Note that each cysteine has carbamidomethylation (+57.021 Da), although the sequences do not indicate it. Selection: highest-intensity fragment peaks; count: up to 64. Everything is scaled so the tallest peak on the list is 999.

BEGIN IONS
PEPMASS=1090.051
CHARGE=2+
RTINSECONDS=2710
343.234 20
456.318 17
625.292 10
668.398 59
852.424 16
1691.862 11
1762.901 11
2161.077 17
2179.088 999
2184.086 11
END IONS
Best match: VWMAHNLGADTSLDPDIPVK
P(correct): 90%
Competing matches: none found
Elemental formula: C97H151N25O30S
Monoisotopic mass: 2178.0779 Da
Share of listed intensity explained: 98%
Backbone bonds with an ion: 7 of 19
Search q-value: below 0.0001
Species: Chryseobacterium nematophagum
Precursor neutral mass: 2178.087 Da
Order not shown by the fragments: V1-M3, N6-L7, G8-D14, P15-D16, P18-K20
Matched peaks: y3 343.234; y4 456.318; y6 668.398; y16 1691.862; y17 1762.901; b5 625.292; b7 852.424; p 2179.088

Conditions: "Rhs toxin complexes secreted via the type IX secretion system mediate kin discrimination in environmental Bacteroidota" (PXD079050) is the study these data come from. The sample originates from Chryseobacterium nematophagum. Sample details: material: culture supernatant (secreted proteins); genotype: wild type; time: overnight culture; extract: TCA precipitation. Cleaved with trypsin. The experiment used timsTOF HT as its mass spectrometer.